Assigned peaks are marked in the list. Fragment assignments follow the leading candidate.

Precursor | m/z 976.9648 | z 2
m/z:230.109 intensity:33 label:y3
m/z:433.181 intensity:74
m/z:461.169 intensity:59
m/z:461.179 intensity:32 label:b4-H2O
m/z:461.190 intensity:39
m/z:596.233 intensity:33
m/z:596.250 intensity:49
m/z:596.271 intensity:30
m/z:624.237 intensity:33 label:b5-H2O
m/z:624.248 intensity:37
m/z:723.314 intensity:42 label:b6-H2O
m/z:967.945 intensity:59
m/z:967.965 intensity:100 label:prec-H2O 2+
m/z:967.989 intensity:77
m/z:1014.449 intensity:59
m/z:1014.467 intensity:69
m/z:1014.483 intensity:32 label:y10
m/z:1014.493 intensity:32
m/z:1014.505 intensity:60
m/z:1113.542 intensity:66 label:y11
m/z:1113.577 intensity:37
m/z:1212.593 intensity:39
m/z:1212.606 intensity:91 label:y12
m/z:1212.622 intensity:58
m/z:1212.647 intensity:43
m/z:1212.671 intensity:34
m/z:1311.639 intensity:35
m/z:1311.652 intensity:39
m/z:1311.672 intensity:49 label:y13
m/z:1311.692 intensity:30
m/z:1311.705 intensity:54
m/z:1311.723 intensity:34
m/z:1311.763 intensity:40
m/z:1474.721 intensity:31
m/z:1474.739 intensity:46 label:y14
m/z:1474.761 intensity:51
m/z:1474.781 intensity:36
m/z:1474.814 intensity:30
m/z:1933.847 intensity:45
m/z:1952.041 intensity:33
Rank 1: EPDHYVVVGAQRDAWGPG - 0.90
Modified residues: none
Formula: C87H125N25O27
Calculated mass: 1951.9177 Da
Share of listed intensity explained: 28%
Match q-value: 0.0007
Species: Homo sapiens
Neutral mass: 1951.915 Da

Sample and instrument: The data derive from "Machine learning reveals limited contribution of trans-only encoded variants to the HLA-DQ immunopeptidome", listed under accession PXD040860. Sample from Homo sapiens. Experimental condition: run type: fraction series; strain: IHW09031; material: HLA-homozygous B lymphoblastoid cells; medium: RPMI with 15% fetal bovine serum and sodium pyruvate; extract: HLA-DQ-bound peptides (SPVL3 antibody affinity eluate); fraction: RP-HPLC fraction 20. Digestion enzyme: none used. Instrument | TripleTOF 5600.